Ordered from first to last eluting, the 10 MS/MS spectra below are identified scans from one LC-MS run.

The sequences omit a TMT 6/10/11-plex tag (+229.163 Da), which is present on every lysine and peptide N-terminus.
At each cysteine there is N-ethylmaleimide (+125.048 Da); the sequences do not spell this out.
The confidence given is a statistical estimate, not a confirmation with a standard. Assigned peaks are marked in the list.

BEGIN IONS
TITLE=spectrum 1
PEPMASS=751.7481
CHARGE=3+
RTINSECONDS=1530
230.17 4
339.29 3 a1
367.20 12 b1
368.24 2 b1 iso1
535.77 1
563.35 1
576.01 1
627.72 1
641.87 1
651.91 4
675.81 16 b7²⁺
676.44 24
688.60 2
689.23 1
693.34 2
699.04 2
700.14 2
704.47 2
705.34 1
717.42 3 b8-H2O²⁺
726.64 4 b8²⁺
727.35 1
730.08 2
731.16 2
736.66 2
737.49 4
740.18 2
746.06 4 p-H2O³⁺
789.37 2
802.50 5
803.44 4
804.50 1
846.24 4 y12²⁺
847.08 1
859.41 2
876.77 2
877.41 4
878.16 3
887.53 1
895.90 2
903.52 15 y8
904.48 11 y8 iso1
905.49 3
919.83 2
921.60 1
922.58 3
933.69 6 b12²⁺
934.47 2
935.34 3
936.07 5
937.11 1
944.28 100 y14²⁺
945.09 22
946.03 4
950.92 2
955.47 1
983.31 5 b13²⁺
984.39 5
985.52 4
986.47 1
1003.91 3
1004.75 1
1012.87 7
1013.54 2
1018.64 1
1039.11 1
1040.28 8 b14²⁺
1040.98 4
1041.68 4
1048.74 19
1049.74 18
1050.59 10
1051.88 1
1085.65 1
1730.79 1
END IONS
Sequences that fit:
* HPVSCKDTPGFIVNR (prob. 0.99)
Observed mass: 2252.222 Da | Stretches of unproven order: P2-V3, S4-D7, P9-I12

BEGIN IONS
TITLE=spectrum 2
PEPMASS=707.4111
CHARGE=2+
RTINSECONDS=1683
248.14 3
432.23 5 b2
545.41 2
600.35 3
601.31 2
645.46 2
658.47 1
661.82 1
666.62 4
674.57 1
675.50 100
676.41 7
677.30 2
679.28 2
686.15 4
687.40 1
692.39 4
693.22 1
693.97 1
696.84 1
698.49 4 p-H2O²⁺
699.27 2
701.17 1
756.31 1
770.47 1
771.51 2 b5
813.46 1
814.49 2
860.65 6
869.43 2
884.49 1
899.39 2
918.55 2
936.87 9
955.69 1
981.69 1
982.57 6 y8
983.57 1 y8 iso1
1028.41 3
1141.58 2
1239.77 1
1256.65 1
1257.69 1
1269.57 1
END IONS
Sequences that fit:
* SDIIILAM[Oxidation]HR (prob. 0.90)
Observed mass: 1412.808 Da | Stretches of unproven order: S1-D2, L6-R10

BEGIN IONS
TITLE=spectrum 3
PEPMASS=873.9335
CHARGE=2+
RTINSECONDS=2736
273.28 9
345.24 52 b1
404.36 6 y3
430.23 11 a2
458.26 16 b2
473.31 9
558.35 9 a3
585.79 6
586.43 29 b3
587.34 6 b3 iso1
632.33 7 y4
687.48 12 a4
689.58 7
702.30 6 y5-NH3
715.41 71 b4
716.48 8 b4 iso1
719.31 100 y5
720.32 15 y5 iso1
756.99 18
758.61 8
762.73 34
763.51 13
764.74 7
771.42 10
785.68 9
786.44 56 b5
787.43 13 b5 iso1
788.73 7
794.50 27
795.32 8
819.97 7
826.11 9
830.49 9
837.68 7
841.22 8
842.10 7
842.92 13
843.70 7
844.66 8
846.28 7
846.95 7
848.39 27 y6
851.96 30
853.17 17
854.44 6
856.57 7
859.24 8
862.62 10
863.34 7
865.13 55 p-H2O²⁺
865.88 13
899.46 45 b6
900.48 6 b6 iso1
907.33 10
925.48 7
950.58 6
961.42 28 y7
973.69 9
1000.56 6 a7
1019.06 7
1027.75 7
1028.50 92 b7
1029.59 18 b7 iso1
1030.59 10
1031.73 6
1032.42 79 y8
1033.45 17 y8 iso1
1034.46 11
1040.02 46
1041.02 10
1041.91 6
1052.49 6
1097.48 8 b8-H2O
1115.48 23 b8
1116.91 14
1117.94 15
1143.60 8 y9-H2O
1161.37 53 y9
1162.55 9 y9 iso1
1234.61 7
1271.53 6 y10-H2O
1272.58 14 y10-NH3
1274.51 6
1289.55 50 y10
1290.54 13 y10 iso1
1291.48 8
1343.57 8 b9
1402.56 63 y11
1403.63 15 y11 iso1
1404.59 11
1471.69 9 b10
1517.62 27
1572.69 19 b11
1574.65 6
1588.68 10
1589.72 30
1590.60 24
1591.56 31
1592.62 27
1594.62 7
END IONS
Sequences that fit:
* DIQEALESCQTR (prob. 0.99)
Observed mass: 1745.852 Da | Stretches of unproven order: none

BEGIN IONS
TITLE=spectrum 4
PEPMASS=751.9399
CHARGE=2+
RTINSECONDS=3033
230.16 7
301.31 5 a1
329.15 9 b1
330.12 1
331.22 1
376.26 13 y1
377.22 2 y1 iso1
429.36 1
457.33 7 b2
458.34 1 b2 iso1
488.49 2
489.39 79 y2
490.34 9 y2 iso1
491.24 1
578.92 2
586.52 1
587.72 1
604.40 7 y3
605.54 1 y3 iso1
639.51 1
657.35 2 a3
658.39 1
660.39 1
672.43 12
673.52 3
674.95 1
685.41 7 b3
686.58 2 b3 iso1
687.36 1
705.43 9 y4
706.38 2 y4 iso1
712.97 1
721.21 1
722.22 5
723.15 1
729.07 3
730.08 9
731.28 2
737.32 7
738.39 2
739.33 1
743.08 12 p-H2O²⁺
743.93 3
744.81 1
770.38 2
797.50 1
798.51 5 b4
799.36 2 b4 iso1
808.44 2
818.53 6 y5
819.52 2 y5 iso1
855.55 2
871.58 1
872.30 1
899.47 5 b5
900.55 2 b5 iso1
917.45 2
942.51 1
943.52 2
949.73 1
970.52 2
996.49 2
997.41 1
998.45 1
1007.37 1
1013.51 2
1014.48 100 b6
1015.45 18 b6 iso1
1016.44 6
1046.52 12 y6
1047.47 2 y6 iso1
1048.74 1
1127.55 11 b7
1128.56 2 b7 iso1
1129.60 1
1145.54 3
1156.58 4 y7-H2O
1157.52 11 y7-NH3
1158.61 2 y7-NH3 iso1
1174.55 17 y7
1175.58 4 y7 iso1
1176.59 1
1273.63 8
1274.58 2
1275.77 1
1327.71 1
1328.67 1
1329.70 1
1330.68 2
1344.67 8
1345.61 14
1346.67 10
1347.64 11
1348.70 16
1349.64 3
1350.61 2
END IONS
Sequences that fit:
* VQCLTDIK (prob. 0.99)
Observed mass: 1501.865 Da | Stretches of unproven order: none

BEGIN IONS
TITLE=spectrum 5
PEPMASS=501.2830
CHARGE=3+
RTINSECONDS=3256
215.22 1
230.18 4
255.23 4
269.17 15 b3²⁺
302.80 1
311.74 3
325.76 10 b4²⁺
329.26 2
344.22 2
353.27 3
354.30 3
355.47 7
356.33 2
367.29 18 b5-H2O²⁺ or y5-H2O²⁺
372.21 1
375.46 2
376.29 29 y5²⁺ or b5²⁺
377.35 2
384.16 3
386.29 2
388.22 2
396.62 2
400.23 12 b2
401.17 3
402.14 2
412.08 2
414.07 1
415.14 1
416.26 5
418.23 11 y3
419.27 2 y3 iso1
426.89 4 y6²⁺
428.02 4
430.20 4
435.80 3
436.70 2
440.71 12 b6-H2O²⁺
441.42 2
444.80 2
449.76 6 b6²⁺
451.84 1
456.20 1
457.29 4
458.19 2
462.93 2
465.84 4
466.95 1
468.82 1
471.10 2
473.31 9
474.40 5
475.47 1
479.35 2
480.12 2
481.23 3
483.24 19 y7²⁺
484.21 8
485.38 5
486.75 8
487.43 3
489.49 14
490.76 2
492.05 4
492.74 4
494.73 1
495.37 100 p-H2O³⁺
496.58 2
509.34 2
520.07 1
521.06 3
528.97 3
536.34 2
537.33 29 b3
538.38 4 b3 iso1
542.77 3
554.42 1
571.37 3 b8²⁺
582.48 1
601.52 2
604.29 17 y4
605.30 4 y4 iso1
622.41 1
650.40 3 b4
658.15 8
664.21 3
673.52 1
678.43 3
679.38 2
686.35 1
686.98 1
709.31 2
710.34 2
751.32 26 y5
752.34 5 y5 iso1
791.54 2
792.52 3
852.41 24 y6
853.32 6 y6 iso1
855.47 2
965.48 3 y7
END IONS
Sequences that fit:
* VAHLTFWGWR (prob. 0.99)
Observed mass: 1500.827 Da | Stretches of unproven order: V1-A2, W9-R10

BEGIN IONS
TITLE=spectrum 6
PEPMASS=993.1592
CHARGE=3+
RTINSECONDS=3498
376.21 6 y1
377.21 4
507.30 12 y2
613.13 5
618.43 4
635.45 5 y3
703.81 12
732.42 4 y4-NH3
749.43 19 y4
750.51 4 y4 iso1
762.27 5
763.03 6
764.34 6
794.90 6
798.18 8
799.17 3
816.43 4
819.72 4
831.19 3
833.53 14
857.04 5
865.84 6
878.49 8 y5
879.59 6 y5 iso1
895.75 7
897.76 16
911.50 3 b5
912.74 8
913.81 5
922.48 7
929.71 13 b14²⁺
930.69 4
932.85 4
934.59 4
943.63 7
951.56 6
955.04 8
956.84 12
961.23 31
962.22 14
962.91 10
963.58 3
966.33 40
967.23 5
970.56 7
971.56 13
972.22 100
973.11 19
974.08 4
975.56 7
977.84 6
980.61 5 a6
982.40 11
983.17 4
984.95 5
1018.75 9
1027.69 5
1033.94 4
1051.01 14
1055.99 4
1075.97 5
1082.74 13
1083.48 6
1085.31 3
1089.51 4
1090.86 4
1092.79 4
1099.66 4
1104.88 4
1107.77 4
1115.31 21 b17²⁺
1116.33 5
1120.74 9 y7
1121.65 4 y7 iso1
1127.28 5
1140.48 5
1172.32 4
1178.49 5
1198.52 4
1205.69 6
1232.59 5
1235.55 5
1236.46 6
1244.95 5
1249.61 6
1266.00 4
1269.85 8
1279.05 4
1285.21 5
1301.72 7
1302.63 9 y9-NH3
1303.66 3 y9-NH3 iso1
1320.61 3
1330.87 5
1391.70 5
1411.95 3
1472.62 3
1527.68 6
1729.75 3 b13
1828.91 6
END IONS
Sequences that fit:
* CRPSLPSESM[Oxidation]EAAQELENQMK (prob. 0.99)
Observed mass: 2976.456 Da | Stretches of unproven order: C1-L5, P6-A13, E15-L16

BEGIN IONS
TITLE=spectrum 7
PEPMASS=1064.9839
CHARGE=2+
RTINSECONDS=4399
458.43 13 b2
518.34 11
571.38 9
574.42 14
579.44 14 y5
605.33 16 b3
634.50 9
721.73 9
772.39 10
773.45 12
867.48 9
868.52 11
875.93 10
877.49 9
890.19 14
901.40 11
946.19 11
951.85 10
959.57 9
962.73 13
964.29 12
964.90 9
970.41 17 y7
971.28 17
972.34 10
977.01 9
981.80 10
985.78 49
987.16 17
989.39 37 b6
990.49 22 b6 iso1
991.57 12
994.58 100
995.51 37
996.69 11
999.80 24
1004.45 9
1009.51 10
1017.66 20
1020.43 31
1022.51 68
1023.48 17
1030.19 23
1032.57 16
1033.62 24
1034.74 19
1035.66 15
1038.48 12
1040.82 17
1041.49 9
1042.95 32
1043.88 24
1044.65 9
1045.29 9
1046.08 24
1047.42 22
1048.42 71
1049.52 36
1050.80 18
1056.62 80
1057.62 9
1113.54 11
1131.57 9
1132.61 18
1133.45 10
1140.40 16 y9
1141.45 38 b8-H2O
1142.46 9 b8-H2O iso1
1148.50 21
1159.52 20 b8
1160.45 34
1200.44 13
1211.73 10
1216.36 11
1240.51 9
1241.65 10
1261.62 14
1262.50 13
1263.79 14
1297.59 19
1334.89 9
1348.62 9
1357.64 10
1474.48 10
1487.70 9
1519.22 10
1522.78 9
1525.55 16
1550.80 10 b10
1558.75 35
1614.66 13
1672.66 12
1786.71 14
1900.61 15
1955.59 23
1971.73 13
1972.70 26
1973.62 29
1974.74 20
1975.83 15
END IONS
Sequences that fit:
* NNFCGVGICYGSMER (prob. 0.90)
Observed mass: 2127.953 Da | Stretches of unproven order: N1-N2, C4-V6, G7-I8, C9-Y10, G11-R15

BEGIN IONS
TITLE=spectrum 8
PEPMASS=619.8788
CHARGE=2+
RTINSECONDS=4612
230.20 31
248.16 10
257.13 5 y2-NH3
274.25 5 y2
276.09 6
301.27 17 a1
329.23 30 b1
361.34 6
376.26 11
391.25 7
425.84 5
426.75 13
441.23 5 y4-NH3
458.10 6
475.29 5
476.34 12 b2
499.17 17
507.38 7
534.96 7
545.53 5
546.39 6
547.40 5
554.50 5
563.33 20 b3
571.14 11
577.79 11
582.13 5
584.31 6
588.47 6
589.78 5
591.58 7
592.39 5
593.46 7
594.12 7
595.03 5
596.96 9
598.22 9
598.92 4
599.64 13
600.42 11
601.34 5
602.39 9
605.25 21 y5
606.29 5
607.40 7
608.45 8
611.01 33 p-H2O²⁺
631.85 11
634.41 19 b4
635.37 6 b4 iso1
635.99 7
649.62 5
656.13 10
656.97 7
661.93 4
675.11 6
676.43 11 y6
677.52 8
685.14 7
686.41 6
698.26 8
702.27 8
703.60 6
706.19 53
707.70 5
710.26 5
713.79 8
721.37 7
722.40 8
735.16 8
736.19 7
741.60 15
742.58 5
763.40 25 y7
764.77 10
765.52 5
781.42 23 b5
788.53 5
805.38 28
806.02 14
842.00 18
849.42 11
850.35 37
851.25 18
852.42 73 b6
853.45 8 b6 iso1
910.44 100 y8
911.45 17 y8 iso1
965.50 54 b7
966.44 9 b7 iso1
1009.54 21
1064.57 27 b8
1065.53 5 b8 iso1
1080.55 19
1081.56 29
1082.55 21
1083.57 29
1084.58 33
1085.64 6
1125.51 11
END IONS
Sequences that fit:
* VFSAFALVR (prob. 0.99)
Observed mass: 1237.743 Da | Stretches of unproven order: none

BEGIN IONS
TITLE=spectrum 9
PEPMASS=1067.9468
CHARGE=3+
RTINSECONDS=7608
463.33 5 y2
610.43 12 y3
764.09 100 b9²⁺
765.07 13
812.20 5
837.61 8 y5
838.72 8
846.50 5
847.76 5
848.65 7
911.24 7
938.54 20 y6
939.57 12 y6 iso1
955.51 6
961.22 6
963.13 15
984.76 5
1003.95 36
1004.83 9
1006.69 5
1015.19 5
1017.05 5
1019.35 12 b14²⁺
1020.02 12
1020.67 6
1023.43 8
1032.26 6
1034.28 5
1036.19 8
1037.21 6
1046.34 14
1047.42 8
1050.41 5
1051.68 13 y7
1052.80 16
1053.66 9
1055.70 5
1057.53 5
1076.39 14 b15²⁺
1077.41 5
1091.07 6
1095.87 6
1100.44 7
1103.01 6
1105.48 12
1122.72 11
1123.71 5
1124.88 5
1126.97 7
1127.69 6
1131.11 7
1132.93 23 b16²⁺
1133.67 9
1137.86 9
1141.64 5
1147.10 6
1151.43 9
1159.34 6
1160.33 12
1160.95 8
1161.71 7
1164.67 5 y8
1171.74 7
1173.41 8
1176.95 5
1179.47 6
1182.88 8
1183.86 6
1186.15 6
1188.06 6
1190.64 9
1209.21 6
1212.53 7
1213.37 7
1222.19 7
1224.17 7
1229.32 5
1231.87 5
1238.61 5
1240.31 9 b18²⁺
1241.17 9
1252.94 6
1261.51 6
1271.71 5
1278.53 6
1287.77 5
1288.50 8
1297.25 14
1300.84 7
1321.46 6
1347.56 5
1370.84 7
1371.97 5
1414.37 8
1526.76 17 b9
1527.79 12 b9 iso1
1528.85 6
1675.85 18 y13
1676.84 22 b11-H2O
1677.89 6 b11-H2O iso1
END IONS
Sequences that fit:
* TVVKPCSLDPATQNLITNIFSK (prob. 0.99)
Observed mass: 3200.819 Da | Stretches of unproven order: T1-D9, P10-N14, S21-K22

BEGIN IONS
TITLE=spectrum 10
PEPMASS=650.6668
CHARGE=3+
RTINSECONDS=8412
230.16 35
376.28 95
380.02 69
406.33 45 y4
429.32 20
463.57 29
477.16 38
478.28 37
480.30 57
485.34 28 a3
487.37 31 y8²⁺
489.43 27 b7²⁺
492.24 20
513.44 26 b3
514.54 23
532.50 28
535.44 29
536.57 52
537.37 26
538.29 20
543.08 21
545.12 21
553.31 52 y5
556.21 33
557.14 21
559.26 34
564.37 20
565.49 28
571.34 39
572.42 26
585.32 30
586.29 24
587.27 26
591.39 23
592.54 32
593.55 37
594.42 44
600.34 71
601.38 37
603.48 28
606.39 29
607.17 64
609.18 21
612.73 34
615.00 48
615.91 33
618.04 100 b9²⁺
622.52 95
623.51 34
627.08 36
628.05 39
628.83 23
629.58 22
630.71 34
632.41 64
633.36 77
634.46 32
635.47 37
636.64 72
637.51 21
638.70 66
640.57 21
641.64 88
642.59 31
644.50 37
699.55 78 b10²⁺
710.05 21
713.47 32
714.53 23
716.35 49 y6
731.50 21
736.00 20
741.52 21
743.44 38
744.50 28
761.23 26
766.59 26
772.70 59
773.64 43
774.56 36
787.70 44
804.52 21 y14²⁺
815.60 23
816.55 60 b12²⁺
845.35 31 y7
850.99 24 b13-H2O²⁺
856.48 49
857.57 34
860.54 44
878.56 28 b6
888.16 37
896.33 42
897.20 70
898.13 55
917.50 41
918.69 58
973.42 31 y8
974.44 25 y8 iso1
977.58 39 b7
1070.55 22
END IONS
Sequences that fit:
* IGLYDSVQEYFSSGR (prob. 0.99)
Observed mass: 1948.979 Da | Stretches of unproven order: G2-L3, Y4-S6, S13-R15

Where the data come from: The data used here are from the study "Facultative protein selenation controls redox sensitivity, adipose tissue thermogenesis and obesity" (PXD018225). Organism: Mus musculus. The study developed a mass spectrometric method to detect selenium incorporated into proteins in place of sulfur, focusing on thermogenic adipose tissue in mice. It examined facultative selenocysteine incorporation at cysteine sites such as UCP1 C253 and the effect of dietary selenium supplementation. Protein digestion was performed with trypsin. The peptide ions were fragmented by CID; the mass spectrometer was LTQ Orbitrap Velos. Low-resolution MS/MS; allow 0.5 m/z on fragment masses.